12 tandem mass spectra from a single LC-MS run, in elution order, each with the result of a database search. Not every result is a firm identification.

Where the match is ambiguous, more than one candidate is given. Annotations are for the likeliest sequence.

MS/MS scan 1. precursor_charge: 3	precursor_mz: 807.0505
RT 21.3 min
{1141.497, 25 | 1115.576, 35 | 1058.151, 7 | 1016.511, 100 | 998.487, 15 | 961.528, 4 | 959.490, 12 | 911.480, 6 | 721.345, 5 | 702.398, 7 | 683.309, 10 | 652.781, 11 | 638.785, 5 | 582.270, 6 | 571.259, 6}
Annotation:
702.40 y6+
959.49 y9+
1016.51 y10+
1115.58 y11+
582.27 b6+
683.31 b7+
1141.50 b11+
571.26 b11++
652.78 b12++
998.49 y10-H2O+
Possible peptides:
1. NAHSATTWSGQYVGGAEARINTQ - probable, 90%
Mass error: -0.7 ppm
Explained intensity: 89%
From protein: Streptavidin (P22629)
Species: Streptomyces avidinii
Precursor neutral mass: 2418.130 Da
Stretches of unproven order: N1-T6, W8-Q11, G15-E17, A18-Q23

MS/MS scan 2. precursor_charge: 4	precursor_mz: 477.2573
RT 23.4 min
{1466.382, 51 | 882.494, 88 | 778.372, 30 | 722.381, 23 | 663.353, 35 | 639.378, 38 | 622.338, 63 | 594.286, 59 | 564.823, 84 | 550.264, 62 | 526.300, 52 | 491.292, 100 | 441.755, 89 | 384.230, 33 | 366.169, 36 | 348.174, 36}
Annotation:
526.30 y4+
639.38 y5+
882.49 y7+
441.76 y7++
491.29 y8++
564.82 y9++
622.34 y10++
550.26 b5+
663.35 b6+
778.37 b7+
Possible peptides:
1. SPHVELDFVDKIHEIK - probable, 90%
Mass error: +0.3 ppm
Explained intensity: 73%
Precursor neutral mass: 1905.000 Da
Stretches of unproven order: S1-E5, D10-K11, H13-K16

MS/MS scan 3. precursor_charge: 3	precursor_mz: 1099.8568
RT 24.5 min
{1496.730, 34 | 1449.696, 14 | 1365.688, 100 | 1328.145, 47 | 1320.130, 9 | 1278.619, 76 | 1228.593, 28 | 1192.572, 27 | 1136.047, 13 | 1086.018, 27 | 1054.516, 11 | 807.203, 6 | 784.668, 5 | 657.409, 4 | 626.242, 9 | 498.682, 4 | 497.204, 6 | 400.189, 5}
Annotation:
1054.52 y9+
1365.69 y12+
1496.73 y13+
1086.02 y21++
1192.57 y23++
1278.62 y25++
1328.15 y26++
1449.70 y28++
497.20 b5-NH3+
626.24 b6-NH3+
Possible peptides:
1. VGENNEVTANVGGGSSSNKMPTLEEYGTNLTK - probable, 90%
Mass error: +0.6 ppm
Explained intensity: 82%
From protein: Chaperone protein ClpC1, chloroplastic (CLPC1, Q9FI56)
Species: Arabidopsis thaliana
Precursor neutral mass: 3296.549 Da
Stretches of unproven order: V1-N4, N5-E6, T8-A9, N10-V11, G12-K19, P21-L23, E24-K32

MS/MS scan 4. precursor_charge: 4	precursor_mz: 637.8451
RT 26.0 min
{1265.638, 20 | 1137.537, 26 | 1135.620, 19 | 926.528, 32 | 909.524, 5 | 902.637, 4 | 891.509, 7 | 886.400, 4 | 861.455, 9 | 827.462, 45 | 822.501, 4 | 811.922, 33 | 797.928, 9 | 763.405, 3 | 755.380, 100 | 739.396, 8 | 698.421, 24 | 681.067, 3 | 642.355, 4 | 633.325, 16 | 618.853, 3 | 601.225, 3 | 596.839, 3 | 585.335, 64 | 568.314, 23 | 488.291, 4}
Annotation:
585.34 y5+
698.42 y6+
827.46 y7+
926.53 y8+
822.50 b7+
909.52 b8+
1135.62 b10+
568.31 b10++
755.38 b13++
811.92 b14++
861.46 b15++
891.51 b8-H2O+
601.23 int. PEMQD
Possible peptides:
1. IMKPRPVSPEMQDIVELPEIAR - probable, 90%
Mass error: -1.6 ppm
Explained intensity: 77%
Precursor neutral mass: 2547.351 Da
Stretches of unproven order: I1-V7, P9-E10, M11-D13, P18-R22

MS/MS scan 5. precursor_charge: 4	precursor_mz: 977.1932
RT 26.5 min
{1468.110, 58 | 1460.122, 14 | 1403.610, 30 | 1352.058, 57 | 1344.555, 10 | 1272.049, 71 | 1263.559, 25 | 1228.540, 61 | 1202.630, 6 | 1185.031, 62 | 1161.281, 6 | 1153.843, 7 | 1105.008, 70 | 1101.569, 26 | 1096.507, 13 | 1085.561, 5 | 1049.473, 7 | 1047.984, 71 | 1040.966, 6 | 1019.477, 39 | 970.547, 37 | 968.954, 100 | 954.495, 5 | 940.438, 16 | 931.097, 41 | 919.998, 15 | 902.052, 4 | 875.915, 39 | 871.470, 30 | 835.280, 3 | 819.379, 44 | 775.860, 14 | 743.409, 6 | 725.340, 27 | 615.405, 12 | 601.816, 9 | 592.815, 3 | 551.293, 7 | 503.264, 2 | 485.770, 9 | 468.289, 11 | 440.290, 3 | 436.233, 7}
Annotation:
615.41 y5+
725.34 y13++
775.86 y14++
819.38 y15++
875.92 y16++
940.44 y17++
968.95 y18++
1019.48 y19++
1047.98 y20++
1105.01 y21++
1185.03 y22++
1228.54 y23++
1272.05 y24++
1352.06 y25++
1468.11 y27++
468.29 b5+
743.41 b7+
871.47 b8+
970.55 b9+
1101.57 b10+
1202.63 b11+
1096.51 y21-NH3++
1263.56 y24-NH3++
440.29 a5+
503.26 int. VFQQ
Possible peptides:
1. TPLGVFQQVMTC[+57.0215]SSC[+57.0215]NGTGEISTPC[+57.0215]GTC[+57.0215]SGDGRVRK isolated at M+1 - secure, 98%
Explained intensity: 83%
Precursor neutral mass: 3904.744 Da (M+1 peak)
Stretches of unproven order: T1-V5, F6-Q7, P24-D31, G32-K36

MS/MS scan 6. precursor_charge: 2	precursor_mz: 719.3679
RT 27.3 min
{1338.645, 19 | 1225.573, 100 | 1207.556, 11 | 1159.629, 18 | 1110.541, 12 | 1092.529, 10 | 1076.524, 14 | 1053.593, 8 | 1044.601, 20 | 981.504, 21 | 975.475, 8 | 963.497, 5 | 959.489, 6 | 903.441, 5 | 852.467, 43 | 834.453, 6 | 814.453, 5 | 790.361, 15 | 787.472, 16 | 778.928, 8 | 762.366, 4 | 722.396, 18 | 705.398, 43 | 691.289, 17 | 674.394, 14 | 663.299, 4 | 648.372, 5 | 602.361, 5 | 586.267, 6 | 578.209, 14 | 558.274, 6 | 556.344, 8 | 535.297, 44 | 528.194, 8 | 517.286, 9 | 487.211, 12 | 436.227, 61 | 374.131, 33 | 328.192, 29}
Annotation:
436.23 y4+
535.30 y5+
648.37 y6+
705.40 y7+
852.47 y8+
981.50 y9+
1110.54 y10+
1225.57 y11+
1338.65 y12+
328.19 b3+
586.27 b5+
790.36 b7+
903.44 b8+
517.29 y5-H2O+
834.45 y8-H2O+
963.50 y9-H2O+
1092.53 y10-H2O+
1207.56 y11-H2O+
558.27 a5+
762.37 a7+
Possible peptides:
1. VLDEEFGIVKGTM - secure, 99%
Mass error: -0.6 ppm
Explained intensity: 66%
Precursor neutral mass: 1436.721 Da
Stretches of unproven order: K10-M13

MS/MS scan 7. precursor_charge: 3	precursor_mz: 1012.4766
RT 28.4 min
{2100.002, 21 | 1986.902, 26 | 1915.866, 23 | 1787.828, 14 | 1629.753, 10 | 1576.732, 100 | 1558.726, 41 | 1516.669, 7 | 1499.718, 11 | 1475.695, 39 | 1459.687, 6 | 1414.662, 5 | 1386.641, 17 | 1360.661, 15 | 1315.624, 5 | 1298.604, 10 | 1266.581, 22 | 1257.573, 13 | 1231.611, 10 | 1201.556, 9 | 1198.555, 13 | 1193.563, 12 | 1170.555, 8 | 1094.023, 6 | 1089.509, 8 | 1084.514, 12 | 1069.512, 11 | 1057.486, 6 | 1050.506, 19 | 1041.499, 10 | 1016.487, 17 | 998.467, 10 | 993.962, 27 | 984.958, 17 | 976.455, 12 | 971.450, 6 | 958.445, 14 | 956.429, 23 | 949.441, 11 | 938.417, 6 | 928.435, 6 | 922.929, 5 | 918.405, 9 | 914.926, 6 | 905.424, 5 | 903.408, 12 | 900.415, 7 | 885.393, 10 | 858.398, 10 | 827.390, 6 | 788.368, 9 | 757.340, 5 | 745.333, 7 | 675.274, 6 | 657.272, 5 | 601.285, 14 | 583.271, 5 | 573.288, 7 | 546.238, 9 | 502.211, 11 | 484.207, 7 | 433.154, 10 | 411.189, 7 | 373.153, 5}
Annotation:
1459.69 y15+
502.21 b5+
601.29 b6+
903.41 b9+
1016.49 b10+
1231.61 b12+
1360.66 b13+
1475.70 b14+
1576.73 b15+
1787.83 b17+
922.93 b18++
1915.87 b19+
958.45 b19++
1986.90 b20+
993.96 b20++
2100.00 b21+
1050.51 b21++
1094.02 b22++
1266.58 b25++
918.41 y9-H2O+
484.21 b5-H2O+
583.27 b6-H2O+
757.34 b8-H2O+
885.39 b9-H2O+
998.47 b10-H2O+
1558.73 b15-H2O+
949.44 b19-H2O++
984.96 b20-H2O++
1041.50 b21-H2O++
1257.57 b25-H2O++
1414.66 b28-NH3++
573.29 a6+
433.15 int. SEDT
Possible peptides:
1. SAIDDVSSQLKSEDTPNGAALSTDEIEATA - secure, 99%
Mass error: -0.7 ppm
Explained intensity: 67%
Precursor neutral mass: 3034.408 Da
Stretches of unproven order: S1-D5, S7-Q9, K11-S12, P16-N17, T23-E25, I26-A30

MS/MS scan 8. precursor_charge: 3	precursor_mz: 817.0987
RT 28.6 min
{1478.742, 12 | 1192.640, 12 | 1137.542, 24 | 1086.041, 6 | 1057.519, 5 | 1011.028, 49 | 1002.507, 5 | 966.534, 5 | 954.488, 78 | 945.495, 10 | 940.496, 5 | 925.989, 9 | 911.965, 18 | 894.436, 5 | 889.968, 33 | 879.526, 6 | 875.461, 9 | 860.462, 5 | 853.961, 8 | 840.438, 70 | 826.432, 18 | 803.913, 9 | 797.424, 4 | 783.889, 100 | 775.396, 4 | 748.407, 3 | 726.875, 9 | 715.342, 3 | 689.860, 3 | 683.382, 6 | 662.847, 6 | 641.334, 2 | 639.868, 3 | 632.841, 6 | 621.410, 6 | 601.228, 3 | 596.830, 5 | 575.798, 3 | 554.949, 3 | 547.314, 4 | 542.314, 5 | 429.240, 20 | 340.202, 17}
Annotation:
429.24 y4+
542.31 y5+
879.53 b8+
1192.64 b11+
596.83 b11++
783.89 b14++
840.44 b15++
889.97 b16++
954.49 b17++
1011.03 b18++
945.50 b17-H2O++
1002.51 b18-NH3++
601.23 int. PEMQD
Possible peptides:
1. GIMKPRPVSPEMQDIVELPEIA - probable, 90%
Mass error: -0.6 ppm
Explained intensity: 64%
Precursor neutral mass: 2448.274 Da
Stretches of unproven order: G1-V8, S9-E11, M12-D14, P19-A22

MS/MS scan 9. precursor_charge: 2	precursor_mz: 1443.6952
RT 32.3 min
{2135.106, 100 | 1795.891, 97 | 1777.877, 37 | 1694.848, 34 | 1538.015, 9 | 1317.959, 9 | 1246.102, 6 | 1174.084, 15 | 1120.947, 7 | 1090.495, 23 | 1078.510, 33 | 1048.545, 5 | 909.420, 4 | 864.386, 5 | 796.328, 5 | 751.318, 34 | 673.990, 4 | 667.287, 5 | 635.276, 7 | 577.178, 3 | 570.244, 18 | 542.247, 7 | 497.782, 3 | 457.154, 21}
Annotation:
751.32 y6+
864.39 y7+
1090.50 y9+
635.28 b5+
1078.51 b9+
1694.85 b14+
1795.89 b15+
2135.11 b18+
1174.08 b20++
1246.10 y21-H2O++
1777.88 b15-H2O+
570.24 int. PDDEI
Possible peptides:
1. VNYEEISKDPMKFLTPEIPDDEIY isolated at M+1 - probable, 90%
Explained intensity: 83%
Precursor neutral mass: 2885.376 Da (M+1 peak)
Stretches of unproven order: V1-E5, I6-D9, P10-L14, P16-E17, P19-D20, D21-Y24

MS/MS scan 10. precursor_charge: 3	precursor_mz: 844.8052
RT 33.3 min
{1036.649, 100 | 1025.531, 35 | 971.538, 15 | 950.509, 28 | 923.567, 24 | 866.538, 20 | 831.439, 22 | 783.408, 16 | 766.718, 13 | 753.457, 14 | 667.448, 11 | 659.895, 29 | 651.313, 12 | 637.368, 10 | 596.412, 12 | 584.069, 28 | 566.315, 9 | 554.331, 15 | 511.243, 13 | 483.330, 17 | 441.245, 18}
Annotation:
441.25 b5+
554.33 b6+
753.46 b8+
866.54 b9+
923.57 b10+
1036.65 b11+
659.90 b14++
Possible peptides:
1. AGQLALKALGLPNAIDGTLVGNLSPE - probable, 90%
Mass error: -0.8 ppm
Explained intensity: 47%
Precursor neutral mass: 2531.394 Da
Stretches of unproven order: A1-A5, K7-A8, P12-A14, I15-E26

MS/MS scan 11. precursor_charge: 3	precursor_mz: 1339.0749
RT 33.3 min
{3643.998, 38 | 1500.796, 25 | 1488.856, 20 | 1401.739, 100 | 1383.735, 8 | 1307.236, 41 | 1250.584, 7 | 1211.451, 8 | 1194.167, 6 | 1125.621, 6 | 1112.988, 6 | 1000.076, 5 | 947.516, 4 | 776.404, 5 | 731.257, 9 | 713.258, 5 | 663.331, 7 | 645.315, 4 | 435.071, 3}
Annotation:
947.52 y9+
1401.74 y14+
1500.80 y15+
663.33 b6+
776.40 b7+
1488.86 b14+
1307.24 b25++
1383.74 y14-H2O+
645.32 b6-H2O+
Possible peptides:
1. ISYIDAILGTTLKVPTVDGTVDLKVPAGTQPSTTLVMAK isolated at M+1 - uncertain, 60%
Precursor neutral mass: 4014.203 Da (M+1 peak)

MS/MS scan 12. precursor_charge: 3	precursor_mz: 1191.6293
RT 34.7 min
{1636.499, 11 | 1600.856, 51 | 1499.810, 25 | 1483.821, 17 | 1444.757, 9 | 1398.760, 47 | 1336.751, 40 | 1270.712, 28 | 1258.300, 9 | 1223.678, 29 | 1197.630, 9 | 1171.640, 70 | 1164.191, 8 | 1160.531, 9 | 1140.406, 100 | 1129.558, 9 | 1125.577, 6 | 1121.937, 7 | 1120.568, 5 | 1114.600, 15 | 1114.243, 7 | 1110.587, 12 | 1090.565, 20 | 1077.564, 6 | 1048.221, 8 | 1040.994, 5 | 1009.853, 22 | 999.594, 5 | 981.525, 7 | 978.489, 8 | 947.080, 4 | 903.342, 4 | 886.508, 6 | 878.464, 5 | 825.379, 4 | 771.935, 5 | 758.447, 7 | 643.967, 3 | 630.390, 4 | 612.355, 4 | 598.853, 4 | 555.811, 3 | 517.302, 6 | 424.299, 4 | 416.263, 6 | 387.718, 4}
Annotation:
416.26 y4+
517.30 y5+
630.39 y6+
758.45 y7+
886.51 y8+
999.59 y9+
1171.64 y11+
1270.71 y12+
1398.76 y14+
1499.81 y15+
1600.86 y16+
1110.59 b12+
1223.68 b13+
1336.75 b14+
1483.82 b15+
Possible peptides:
1. IVGGLGGRAAEEIIFGDSEVTTGAVGDLQQITGLAR isolated at M+2 - probable, 90%
Explained intensity: 52%
Precursor neutral mass: 3571.866 Da (M+2 peak)
Stretches of unproven order: I1-E12, G16-V20, G23-A24, G26-D27, G33-R36

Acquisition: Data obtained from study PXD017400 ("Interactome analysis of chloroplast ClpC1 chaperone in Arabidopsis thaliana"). Organism(s): Arabidopsis thaliana. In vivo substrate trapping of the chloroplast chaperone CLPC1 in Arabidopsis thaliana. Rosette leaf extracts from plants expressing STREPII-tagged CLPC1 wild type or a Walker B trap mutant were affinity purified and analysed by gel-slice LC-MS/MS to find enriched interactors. Sample conditions: material: rosette leaf, StrepTactin affinity eluate. Peptides were produced with trypsin as the protease. Spectra from Q Exactive.